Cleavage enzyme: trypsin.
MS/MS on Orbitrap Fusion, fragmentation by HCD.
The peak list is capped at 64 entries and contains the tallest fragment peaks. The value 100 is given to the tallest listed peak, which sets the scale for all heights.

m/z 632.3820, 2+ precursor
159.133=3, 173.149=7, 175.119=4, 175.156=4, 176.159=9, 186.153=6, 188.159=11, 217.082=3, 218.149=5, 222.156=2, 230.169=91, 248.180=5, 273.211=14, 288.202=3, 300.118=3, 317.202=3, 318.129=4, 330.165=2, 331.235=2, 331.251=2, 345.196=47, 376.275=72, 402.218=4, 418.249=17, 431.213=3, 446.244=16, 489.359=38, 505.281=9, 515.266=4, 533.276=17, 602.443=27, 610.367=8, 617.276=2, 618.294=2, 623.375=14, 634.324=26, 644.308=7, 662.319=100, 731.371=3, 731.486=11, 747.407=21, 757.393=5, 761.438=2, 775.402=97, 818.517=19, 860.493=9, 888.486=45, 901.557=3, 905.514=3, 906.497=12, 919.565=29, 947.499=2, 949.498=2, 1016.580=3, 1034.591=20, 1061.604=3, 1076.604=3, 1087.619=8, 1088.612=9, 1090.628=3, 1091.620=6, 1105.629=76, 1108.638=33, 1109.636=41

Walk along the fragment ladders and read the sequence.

Given a precursor m/z of 632.3820 and a charge of 2+, the neutral mass equals 1262.749 Da.

y ions, from the C-terminus, starting at water plus a proton (19.018):
y1 376.275: +357.257 = K(+229.16)
y2 489.359: +113.084 = L/I
y3 602.443: +113.084 = L/I
y4 731.486: +129.043 = E
y5 818.517: +87.031 = S
y6 919.565: +101.048 = T
Going from the last y ion to the whole peptide (MH+): 344.19 = D with the terminal +229.16

The b series is read from the N-terminus and starts from a proton (1.007):
b1 345.196: +344.189 = D with the terminal +229.16
b2 446.244: +101.048 = T
b3 533.276: +87.032 = S
b4 662.319: +129.043 = E
b5 775.402: +113.083 = L/I
b6 888.486: +113.084 = L/I
Last b ion to whole peptide (MH+, less water): 357.26 = K(+229.16)

The match is the peptide [TMT6plex]-DTSELIK[TMT6plex]. Its calculated mass is 1262.749 Da. The masses do not tell L from I, so that choice is not read from the ladders.

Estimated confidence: 0.99
Peak labels:
* 662.319 = b4+
* 775.402 = b5+
* 230.169 = intact tag
* 376.275 = y1+
* 345.196 = b1+
* 888.486 = b6+
* 489.359 = y2+
* 919.565 = y6+
* 602.443 = y3+
* 634.324 = a4+
* 747.407 = a5+
* 818.517 = y5+
* 533.276 = b3+
* 418.249 = a2+
* 446.244 = b2+
* 623.375 = precursor-H2O++
* 731.486 = y4+
* 860.493 = a6+
* 505.281 = a3+
* 644.308 = b4-H2O+
* 757.393 = b5-H2O+
* 318.129 = int. TSE
* 515.266 = b3-H2O+
* 300.118 = int. TSE-H2O
* 431.213 = int. TSEL
* 217.082 = int. SE
* 317.202 = a1+
* 901.557 = y6-H2O+
* 330.165 = int. SEL